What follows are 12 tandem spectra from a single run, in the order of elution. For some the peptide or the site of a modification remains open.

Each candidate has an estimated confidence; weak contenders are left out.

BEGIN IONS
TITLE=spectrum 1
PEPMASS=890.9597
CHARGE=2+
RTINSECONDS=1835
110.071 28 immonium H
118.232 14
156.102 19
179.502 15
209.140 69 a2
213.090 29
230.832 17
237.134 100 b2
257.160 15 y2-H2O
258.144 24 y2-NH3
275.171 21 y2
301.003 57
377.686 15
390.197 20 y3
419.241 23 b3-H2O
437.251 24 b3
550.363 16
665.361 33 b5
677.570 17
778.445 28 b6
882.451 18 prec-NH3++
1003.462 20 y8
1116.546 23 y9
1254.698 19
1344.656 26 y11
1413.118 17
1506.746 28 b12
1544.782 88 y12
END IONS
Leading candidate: HVK(lac)EVLIQNEEDQK - toss-up

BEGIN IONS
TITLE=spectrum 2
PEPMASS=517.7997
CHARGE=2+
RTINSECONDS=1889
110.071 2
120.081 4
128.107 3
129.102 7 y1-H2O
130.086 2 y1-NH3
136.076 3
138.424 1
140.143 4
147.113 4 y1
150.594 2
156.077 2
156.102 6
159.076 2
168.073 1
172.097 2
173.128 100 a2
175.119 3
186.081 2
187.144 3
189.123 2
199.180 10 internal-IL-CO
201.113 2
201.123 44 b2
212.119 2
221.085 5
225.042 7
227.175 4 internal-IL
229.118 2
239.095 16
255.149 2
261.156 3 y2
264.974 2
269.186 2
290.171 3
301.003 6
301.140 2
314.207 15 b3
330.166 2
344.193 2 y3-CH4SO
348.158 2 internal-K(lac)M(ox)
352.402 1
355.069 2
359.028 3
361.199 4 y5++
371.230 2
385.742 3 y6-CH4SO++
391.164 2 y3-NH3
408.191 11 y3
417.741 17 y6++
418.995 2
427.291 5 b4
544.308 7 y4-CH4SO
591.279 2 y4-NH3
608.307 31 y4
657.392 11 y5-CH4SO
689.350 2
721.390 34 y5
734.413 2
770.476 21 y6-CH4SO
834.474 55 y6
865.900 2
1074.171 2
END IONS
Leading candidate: SILLK(lac)M(ox)NK - very likely
Modifications: lactylation on K5 and oxidation on M6 | Bonds covered: 6 of 7

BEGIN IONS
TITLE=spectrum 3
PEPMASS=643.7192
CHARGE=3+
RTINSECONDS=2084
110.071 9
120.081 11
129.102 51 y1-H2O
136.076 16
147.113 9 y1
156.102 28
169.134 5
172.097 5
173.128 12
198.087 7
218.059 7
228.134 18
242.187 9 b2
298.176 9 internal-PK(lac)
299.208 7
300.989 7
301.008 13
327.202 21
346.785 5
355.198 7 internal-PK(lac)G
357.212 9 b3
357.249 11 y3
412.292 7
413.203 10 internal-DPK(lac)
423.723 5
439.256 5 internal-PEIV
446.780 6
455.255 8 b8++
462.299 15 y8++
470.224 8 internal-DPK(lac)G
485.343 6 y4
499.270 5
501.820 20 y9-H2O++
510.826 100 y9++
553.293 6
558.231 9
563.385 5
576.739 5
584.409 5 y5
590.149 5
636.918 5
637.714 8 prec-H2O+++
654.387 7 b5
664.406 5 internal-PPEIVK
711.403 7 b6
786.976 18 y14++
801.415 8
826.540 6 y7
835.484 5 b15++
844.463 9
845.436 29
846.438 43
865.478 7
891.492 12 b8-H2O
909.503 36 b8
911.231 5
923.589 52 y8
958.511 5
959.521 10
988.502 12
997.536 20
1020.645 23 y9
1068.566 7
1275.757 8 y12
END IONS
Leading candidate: IKDPK(lac)GPTPPEIVKPLK - very likely
Modifications: lactylation on K5 | Bonds covered: 12 of 16

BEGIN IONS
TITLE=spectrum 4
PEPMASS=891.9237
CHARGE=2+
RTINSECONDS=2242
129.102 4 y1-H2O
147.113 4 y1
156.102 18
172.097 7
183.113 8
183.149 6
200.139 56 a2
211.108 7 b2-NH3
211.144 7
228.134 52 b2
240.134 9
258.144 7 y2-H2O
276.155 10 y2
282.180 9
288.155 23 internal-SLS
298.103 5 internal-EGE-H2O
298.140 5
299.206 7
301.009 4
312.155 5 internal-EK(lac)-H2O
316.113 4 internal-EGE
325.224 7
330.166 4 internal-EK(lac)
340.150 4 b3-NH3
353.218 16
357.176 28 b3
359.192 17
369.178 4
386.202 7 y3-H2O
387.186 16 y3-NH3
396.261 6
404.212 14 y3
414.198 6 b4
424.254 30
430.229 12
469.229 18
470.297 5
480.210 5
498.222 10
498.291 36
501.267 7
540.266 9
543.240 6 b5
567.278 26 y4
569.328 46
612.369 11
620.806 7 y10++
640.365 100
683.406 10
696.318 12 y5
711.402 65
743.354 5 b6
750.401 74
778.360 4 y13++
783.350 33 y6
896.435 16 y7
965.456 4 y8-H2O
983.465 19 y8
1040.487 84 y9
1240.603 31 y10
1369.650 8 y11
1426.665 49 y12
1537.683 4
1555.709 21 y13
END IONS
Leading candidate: NLEGEK(lac)GSLSEYQEK - very likely
Modifications: lactylation on K6 | Bonds covered: 13 of 14

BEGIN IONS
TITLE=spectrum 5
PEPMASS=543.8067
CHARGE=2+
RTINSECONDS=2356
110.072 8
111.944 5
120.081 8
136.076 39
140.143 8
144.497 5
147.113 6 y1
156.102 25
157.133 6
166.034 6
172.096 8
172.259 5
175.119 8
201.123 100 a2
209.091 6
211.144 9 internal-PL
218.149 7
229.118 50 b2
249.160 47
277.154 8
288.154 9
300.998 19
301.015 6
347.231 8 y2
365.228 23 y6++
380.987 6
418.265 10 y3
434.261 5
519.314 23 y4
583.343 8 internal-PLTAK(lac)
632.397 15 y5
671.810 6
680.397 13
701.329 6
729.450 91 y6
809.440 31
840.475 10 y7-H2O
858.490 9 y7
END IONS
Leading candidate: DLEPLTAK(lac)K - very likely
Modifications: lactylation on K8 | Bonds covered: 7 of 8

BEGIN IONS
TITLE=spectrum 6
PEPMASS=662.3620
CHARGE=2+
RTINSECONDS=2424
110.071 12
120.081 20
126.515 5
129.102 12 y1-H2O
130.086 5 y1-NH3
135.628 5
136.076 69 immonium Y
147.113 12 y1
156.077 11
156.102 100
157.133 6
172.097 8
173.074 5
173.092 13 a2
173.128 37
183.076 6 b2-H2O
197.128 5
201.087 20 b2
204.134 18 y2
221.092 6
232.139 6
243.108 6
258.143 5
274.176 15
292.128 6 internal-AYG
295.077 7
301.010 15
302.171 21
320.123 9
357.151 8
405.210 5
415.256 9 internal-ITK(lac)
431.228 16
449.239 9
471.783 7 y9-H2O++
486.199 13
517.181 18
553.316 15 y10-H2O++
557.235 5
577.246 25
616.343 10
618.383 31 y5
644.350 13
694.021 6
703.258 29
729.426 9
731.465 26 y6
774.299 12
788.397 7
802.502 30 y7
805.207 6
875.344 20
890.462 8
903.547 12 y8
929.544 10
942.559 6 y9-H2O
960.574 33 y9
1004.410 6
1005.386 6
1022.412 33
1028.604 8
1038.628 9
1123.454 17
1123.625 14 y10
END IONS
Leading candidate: EAYGTAITK(lac)IGK - very likely
Modifications: lactylation on K9 | Bonds covered: 8 of 11

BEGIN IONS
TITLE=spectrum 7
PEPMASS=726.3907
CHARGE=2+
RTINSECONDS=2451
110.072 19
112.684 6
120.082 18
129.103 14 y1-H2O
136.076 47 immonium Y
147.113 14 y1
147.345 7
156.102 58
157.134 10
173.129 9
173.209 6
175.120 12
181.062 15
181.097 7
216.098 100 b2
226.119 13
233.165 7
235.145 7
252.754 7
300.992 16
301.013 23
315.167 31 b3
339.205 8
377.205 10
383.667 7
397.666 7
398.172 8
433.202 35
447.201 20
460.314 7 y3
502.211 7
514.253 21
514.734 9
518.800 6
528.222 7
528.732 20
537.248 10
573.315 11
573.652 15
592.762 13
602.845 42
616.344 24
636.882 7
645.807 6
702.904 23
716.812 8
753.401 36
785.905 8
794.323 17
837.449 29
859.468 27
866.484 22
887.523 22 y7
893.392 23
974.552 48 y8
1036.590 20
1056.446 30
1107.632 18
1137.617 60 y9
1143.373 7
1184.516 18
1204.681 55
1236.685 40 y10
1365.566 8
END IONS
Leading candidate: SQVYSGLQEK(lac)IK - very likely
Modifications: lactylation on K10 | Bonds covered: 6 of 11

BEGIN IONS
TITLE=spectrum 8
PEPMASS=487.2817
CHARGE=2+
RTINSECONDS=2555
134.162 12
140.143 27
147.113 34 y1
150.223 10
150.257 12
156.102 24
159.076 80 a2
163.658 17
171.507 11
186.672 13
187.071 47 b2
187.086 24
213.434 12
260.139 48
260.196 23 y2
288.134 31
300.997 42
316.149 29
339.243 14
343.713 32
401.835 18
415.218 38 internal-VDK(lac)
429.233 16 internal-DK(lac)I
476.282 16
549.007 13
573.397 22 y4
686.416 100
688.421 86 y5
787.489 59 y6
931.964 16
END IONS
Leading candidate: DAVDK(lac)IIK - very likely
Modifications: lactylation on K5 | Bonds covered: 5 of 7

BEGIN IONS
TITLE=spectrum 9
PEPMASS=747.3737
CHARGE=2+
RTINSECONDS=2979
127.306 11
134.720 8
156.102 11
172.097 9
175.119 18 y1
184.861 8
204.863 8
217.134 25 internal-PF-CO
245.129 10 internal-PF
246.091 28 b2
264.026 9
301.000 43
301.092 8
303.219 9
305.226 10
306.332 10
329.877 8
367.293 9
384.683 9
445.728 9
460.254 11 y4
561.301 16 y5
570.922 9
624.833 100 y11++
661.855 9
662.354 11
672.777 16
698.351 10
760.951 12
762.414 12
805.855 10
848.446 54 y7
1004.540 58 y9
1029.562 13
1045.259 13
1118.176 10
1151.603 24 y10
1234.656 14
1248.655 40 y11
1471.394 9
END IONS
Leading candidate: MNPFGVSK(lac)TGLDR - very likely
Modifications: lactylation on K8 | Bonds covered: 7 of 12

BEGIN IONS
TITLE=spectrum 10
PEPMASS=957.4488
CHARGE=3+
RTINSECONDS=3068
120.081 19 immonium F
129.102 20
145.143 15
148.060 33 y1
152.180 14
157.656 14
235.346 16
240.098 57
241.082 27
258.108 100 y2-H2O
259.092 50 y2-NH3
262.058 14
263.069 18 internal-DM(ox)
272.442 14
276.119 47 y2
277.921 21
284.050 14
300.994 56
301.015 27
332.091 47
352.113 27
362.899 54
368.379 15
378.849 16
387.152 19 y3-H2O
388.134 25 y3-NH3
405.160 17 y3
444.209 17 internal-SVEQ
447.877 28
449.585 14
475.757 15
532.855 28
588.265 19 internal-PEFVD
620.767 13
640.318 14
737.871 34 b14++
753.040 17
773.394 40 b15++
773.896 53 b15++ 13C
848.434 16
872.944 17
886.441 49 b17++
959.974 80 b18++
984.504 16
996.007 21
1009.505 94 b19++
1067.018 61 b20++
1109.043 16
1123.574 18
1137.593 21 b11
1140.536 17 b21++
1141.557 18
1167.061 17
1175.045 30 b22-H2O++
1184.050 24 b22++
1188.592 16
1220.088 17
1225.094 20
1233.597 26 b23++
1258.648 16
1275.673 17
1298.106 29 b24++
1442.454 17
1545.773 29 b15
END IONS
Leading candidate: GPVGSK(lac)HFAAIHAEAPEFVDM(ox)SVEQE - toss-up

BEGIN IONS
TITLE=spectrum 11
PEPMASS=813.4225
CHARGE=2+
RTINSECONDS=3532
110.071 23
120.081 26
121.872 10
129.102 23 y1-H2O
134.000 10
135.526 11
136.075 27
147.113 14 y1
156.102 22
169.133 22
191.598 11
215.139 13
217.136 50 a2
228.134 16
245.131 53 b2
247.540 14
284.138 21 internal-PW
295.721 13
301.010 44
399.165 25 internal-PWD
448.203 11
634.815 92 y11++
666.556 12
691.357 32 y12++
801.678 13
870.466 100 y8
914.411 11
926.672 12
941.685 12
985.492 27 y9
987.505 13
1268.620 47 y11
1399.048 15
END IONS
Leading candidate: IMLPWDPNGK(lac)TGPK - long shot

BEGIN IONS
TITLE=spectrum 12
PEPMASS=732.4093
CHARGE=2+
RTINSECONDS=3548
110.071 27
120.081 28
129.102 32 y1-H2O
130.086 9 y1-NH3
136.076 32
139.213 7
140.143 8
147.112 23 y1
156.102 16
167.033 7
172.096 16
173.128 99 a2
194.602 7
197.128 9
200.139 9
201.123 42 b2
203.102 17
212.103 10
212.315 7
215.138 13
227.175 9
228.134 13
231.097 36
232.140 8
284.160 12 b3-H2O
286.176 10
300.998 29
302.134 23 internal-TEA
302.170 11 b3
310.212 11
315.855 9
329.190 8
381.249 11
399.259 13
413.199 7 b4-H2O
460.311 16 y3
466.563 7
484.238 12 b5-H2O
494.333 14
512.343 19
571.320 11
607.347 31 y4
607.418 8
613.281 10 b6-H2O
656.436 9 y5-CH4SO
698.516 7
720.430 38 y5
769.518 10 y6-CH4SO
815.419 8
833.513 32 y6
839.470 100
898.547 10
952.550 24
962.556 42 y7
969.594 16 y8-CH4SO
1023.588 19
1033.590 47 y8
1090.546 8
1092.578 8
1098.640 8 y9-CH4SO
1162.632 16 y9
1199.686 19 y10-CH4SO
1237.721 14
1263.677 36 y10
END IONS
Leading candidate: SITEAELLM(ox)K(lac)LK - very likely
Modifications: oxidation on M9 and lactylation on K10 | Bonds covered: 9 of 11

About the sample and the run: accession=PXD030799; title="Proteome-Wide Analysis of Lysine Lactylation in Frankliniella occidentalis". Material from Frankliniella sp. BIOUG14947-G11 was analysed. Sample conditions: material: whole insect; extract: anti-lactyllysine immunoaffinity enrichment. Enzymatic digestion was performed using trypsin. The fragmentation method was HCD, and the measurements were made on Q Exactive HF.